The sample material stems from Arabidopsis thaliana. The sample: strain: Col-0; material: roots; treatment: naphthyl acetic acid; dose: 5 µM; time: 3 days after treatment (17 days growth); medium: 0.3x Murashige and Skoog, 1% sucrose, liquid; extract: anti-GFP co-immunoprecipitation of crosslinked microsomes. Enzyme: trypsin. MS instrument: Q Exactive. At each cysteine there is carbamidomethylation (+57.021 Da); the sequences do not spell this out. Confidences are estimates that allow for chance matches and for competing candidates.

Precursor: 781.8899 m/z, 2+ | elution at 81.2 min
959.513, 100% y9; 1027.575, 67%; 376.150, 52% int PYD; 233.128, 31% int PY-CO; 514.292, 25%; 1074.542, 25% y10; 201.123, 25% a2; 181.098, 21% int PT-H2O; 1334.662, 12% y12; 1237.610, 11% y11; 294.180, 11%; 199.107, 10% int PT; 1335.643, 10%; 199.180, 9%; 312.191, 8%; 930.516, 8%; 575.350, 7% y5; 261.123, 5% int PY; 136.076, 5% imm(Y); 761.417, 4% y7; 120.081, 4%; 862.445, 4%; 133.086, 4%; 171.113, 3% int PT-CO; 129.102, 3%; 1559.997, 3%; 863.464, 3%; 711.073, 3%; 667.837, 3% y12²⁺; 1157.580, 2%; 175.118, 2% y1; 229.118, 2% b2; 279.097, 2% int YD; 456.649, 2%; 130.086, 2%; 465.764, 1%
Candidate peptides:
1. DLPYDPTGELSSLR - high, 99%
Calculated mass: 1561.7624 Da | Precursor mass error: +1.8 ppm | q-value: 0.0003 | Observed mass: 1561.765 Da | Order taken from the database: D1-L2, P6-T7, G8-E9, L10-L13